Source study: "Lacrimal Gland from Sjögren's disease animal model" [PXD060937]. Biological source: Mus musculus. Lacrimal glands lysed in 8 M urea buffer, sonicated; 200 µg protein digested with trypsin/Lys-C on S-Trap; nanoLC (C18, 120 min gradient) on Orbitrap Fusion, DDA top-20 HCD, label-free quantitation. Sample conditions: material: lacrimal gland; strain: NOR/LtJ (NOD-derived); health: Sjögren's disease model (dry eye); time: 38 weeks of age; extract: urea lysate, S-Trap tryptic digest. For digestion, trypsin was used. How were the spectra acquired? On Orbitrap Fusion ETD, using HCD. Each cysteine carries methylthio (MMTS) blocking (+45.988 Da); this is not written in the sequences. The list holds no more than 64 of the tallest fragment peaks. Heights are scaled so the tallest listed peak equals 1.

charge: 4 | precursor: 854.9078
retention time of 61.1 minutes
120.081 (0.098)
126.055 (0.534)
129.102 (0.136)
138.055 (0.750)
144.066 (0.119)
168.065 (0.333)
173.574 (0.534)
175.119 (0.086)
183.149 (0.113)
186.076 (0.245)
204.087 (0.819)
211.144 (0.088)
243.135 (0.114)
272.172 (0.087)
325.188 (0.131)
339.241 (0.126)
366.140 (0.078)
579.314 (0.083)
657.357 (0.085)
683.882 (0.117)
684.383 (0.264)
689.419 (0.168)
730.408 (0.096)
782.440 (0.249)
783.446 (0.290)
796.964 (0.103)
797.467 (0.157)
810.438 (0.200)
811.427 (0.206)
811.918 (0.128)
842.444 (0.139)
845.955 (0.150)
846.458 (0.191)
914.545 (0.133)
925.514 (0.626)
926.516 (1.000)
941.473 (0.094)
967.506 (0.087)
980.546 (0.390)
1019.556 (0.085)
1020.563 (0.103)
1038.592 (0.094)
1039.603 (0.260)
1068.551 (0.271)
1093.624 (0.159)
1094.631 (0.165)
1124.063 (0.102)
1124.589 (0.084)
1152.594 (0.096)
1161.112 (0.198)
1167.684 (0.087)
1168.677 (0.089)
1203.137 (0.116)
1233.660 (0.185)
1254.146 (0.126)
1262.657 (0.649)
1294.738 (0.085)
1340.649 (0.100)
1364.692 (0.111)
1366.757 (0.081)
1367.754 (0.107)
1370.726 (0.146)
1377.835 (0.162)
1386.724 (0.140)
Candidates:
1) LFQPN[Glycan:HexNAc3Hex3]HTIHGFDLASINIQR, 90%
Mods: an N-glycan of composition HexNAc3Hex3 on N5
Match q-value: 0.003
Protein: Lactoperoxidase (Lpo, Q5SW46)
Explained peaks: 120.08: imm F, 138.06: ox HexNAc fragment, 144.07: ox HexNAc fragment, 168.07: ox HexNAc-2H2O, 175.12: y1, 186.08: ox HexNAc-H2O, 204.09: ox HexNAc, 366.14: ox HexHexNAc, 783.45: y7-H2O, 914.55: y8, 1161.11: Y0^2, 1233.66: y11, 1262.66: Y1^2, 1370.73: y12